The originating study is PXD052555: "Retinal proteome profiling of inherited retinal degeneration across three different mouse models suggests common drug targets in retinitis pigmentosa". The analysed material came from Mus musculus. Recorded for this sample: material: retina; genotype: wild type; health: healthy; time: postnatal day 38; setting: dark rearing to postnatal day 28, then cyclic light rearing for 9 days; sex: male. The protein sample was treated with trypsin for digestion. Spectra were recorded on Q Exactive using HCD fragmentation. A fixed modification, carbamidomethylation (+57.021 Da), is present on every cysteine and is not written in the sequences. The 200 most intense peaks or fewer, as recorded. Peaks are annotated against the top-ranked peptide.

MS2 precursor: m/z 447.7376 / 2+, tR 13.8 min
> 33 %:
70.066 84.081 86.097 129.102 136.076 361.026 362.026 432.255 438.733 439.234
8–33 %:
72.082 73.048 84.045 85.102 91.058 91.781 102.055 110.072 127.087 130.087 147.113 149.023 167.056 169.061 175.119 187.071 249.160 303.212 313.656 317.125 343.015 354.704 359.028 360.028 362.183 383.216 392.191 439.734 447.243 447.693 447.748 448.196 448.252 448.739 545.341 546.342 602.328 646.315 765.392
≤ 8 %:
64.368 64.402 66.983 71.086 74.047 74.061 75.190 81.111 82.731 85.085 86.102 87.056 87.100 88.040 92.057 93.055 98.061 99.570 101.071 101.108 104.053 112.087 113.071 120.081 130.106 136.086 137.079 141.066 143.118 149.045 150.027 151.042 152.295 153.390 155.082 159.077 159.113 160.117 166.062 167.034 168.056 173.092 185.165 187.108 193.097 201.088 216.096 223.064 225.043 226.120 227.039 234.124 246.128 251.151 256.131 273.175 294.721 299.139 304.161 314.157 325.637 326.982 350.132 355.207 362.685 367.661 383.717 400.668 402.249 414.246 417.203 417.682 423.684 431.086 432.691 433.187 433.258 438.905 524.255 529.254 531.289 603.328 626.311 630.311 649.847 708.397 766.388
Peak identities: 147.113 -> y1, 303.212 -> y2, 432.255 -> y3, 545.341 -> y4, 273.175 -> y4^2, 708.397 -> y5, 354.704 -> y5^2, 383.216 -> y6^2, 187.071 -> b2, 350.132 -> b3, 129.102 -> y1-H2O, 130.087 -> y1-NH3, 414.246 -> y3-H2O, 169.061 -> b2-H2O, 102.055 -> a1, 159.077 -> a2, 438.733 -> precursor-H2O^2, 84.045 -> immonium E-H2O, 84.081 -> immonium K-NH3, 86.097 -> immonium L/I, 101.108 -> immonium K, 112.087 -> immonium R-NH3, 136.076 -> immonium Y, 85.085 -> immonium K-NH3 iso1, 87.100 -> immonium L/I iso1, 130.106 -> y1-H2O iso1, 137.079 -> immonium Y iso1, 355.207 -> y5^2 iso1, 383.717 -> y6^2 iso1, 433.258 -> y3 iso1, 439.234 -> precursor-H2O^2 iso1, 439.734 -> precursor-H2O^2 iso2, 546.342 -> y4 iso1
Potential peptides:
  EGYIERK (almost certain, 99%)
Modifications: none; Formula: C39H63N11O13; Monoisotopic mass: 893.4607 Da; Precursor error: -0.0 ppm; Explained intensity: 45%; Backbone bonds with an ion: 6 of 6; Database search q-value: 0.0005; From protein: Craniofacial development protein 1 (Cfdp1, O88271); Location: 265-271; Organism: Mus musculus; Residues the ladder does not order: none